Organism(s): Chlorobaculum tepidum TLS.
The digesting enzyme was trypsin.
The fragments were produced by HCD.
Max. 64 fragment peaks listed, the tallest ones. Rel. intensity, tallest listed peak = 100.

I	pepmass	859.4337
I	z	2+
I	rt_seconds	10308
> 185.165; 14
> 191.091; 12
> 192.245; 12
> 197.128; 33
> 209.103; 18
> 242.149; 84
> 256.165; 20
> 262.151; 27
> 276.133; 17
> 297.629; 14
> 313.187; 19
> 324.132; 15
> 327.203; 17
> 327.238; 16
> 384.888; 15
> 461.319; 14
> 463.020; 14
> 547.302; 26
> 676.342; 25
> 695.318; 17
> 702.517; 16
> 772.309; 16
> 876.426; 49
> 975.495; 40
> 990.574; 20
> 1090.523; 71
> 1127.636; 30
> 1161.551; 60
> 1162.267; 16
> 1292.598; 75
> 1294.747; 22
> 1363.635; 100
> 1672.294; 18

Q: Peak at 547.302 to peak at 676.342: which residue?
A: For a gap of 129.040, the match is glutamate (E), with residue mass 129.043.

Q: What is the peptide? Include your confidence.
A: AAVIAMADVAEEIMQR
Posterior probability: 99%

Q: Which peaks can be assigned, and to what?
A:
y12 1363.635
b3 242.149
y11 1292.598
y9 1090.523
y10 1161.551
y7 876.426
y8 975.495
y4 547.302
y5 676.342

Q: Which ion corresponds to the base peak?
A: m/z 1363.635 = y12; the last 12 residues (AMADVAEEIMQR), charge 1+.